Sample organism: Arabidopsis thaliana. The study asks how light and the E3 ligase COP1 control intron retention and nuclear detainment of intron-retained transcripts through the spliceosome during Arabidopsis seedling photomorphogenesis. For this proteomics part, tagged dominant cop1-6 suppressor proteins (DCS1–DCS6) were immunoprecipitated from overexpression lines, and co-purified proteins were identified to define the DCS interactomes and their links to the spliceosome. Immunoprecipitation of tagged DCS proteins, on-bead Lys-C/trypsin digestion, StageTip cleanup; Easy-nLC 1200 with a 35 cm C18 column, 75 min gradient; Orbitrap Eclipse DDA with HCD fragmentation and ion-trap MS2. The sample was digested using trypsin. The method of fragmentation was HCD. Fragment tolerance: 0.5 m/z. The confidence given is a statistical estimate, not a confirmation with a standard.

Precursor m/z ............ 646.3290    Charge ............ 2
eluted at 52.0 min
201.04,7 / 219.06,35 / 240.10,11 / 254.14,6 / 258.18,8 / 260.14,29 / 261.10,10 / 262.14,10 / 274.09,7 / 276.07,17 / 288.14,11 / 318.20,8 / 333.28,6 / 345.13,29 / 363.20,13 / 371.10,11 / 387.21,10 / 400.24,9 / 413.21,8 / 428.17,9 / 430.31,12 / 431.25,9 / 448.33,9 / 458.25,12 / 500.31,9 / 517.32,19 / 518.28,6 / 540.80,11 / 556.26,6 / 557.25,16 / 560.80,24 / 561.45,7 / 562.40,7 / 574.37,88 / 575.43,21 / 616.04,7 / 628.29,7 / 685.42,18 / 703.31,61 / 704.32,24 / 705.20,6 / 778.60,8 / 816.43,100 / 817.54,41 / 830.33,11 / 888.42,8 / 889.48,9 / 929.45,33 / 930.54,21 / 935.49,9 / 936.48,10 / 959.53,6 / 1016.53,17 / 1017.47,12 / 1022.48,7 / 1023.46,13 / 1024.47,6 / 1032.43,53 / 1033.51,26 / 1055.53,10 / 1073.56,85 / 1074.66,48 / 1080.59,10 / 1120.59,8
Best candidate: AFGSILEGPSADK
Reliability: high
Mods: none | Elemental formula: C57H90N14O20 | Calculated monoisotopic mass: 1290.6456 Da | Bonds covered: 9 of 12 | Measured neutral mass: 1290.643 Da | Residues whose order the peaks leave open: A1-F2, P9-S10, D12-K13
Peak identities:
* 816.43 = y8
* 574.37 = y6
* 1073.56 = y11
* 703.31 = y7
* 1074.66 = y11 M+1
* 817.54 = y8 M+1
* 219.06 = b2
* 929.45 = y9
* 345.13 = b4-18
* 704.32 = y7 M+1
* 575.43 = y6 M+1
* 930.54 = y9 M+1
* 517.32 = y5
* 276.07 = b3
* 1016.53 = y10
* 557.25 = y6-17
* 363.20 = b4
* 1017.47 = y10 M+1
* 458.25 = b5-18
* 1055.53 = y11-18
* 262.14 = y2
* 448.33 = a5
* 258.18 = b3-18
* 201.04 = b2-18
* 518.28 = y5 M+1
* 556.26 = y6-18
* 959.53 = b10
* 333.28 = y3